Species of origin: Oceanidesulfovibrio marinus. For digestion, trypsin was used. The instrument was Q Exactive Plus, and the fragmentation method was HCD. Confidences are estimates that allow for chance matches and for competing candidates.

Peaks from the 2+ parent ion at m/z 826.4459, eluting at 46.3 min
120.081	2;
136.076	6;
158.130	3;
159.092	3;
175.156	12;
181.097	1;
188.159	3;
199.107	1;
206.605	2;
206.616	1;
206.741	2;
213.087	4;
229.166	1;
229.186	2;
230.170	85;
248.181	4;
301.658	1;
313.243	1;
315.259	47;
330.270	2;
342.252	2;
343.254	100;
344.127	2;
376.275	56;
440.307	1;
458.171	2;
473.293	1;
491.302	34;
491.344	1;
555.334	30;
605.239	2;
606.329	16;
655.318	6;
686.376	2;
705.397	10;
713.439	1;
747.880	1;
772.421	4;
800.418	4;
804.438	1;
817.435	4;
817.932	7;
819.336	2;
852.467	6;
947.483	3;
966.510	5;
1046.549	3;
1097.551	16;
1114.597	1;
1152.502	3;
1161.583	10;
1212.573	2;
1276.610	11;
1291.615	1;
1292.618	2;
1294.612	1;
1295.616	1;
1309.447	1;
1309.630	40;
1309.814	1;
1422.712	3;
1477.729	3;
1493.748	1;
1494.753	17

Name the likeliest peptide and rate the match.
[TMT6plex]-LPDMNFVDDK[TMT6plex]
Probability correct: 0.99
Other contenders: none

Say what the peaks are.
immonium F 120.081, int PD 213.087, whole tag 230.170, a1+ 315.259, b1+ 343.254, int PDM 344.127, y1+ 376.275, b2+ 440.307, int PDMN 458.171, y2-H2O+ 473.293, y2+ 491.302, b3+ 555.334, int PDMNF 605.239, y3+ 606.329, y9++ 655.318, b4+ 686.376, y4+ 705.397, a5+ 772.421, b5+ 800.418, prec-H2O++ 817.435, prec-NH3++ 817.932, y5+ 852.467, b6+ 947.483, y6+ 966.510, b7+ 1046.549, y7+ 1097.551, b8+ 1161.583, y8+ 1212.573, b9+ 1276.610, y9-H2O+ 1291.615, y9-H2O+ M+1 1292.618, y9+ 1309.630

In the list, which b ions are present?
b1, b2, b3, b4, b5, b6, b7, b8 and b9.